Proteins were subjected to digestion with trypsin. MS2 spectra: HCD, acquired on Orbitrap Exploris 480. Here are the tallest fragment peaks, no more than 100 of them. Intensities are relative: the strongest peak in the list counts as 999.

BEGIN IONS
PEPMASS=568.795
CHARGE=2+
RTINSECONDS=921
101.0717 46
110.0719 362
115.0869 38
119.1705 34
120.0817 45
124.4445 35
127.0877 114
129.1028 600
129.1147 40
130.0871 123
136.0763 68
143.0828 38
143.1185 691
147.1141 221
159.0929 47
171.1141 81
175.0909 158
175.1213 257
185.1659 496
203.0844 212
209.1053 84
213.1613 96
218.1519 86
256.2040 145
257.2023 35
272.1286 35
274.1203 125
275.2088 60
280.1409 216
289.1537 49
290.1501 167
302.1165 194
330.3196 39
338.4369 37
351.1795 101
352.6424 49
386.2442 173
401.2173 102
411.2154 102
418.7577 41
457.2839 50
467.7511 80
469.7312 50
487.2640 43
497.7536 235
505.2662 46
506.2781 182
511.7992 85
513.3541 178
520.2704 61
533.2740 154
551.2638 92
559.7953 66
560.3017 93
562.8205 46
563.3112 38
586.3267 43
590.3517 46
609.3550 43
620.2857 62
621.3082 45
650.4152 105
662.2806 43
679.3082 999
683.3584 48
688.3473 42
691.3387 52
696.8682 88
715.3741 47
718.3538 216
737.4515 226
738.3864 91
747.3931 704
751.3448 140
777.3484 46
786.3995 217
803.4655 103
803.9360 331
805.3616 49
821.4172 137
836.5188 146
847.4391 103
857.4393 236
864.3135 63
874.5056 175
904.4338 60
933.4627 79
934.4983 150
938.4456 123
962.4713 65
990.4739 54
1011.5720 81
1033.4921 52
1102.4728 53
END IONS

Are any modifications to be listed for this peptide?
Nope.

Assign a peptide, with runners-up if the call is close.
AAHAAEEAPAAK
Confidence: 99%
Lower-ranked matches: none in contention

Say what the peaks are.
y1 (147.1141), y2 (218.1519), y4 (386.2442), y5 (457.2839), y6 (586.3267), y7 (715.3741), y8 (786.3995), y9 (857.4393), y10++ (497.7536), y11++ (533.2740), b2 (143.0828), b3 (280.1409), b4 (351.1795), b6 (551.2638), b8 (751.3448), b11 (990.4739), y1-H2O (129.1028), y1-NH3 (130.0871), a2 (115.0869), a11 (962.4713), precursor-H2O++ (559.7953), internal AAE (272.1286), imm. H (110.0719)

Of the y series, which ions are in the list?
y1, y2, y4, y5, y6, y7, y8, y9, y10 and y11.